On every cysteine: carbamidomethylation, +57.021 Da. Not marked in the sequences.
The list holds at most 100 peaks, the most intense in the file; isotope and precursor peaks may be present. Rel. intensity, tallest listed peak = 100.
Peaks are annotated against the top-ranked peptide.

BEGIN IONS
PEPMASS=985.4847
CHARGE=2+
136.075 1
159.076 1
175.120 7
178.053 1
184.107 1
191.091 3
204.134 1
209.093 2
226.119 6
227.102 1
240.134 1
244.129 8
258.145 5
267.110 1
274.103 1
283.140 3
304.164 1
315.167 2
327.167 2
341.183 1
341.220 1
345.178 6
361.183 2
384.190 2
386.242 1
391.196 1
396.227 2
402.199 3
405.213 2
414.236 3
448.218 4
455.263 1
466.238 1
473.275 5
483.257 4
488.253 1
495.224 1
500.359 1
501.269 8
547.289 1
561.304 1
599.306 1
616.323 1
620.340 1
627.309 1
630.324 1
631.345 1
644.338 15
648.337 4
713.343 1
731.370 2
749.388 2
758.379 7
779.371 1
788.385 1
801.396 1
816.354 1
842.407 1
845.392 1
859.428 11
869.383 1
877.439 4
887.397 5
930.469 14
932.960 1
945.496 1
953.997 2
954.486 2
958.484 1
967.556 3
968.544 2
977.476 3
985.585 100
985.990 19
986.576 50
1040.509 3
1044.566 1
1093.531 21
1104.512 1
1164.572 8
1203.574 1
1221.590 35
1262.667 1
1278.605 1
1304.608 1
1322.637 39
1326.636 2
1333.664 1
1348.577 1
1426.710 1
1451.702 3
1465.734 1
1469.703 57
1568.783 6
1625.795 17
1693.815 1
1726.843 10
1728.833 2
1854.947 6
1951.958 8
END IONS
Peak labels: y1 = 175.12; y2 = 304.16; y3 = 361.18; y4 = 448.22; y5 = 547.29; y6 = 644.34; y7 = 758.38; y8 = 859.43; y9 = 930.47; y10 = 1093.53; y11 = 1164.57; y12 = 1221.59; y13 = 1322.64; y14 = 1469.70; y15 = 1568.78; y16 = 1625.80; y17 = 1726.84; y18 = 1854.95; b2 = 244.13; b3 = 345.18; b4 = 402.20; b5 = 501.27; b6 = 648.34; b7 = 749.39; b9 = 877.44; b10 = 1040.51; b13 = 1326.64; y6-NH3 = 627.31; y8-NH3 = 842.41; y12-H2O = 1203.57; y14-H2O = 1451.70; b2-H2O = 226.12; b2-NH3 = 227.10; b3-H2O = 327.17; b4-H2O = 384.19; b5-H2O = 483.26; b6-H2O = 630.32; b7-H2O = 731.37; a5 = 473.28; a6 = 620.34; int TG = 159.08; int TGV-H2O = 240.13; int TGV = 258.15; int SGE = 274.10; int PVSG = 341.18; int KTGV = 386.24; int TGVF = 405.21; Imm-Y = 136.08
Shortlist:
* DKTGVFTGAYATNPVSGER (99%)
Chemical formula: C85H132N24O30
Matched intensity: 58%
Bond coverage: 18 of 18
Protein's organism: Streptomyces rimosus
Neutral mass: 1968.955 Da

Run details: The analysed material came from Streptomyces rimosus subsp. rimosus. Experimental condition: material: cells. Protease: trypsin. What were the spectra measured on? Q Exactive HF. Where isotope peaks gave a fragment's charge, it was converted to its singly charged m/z.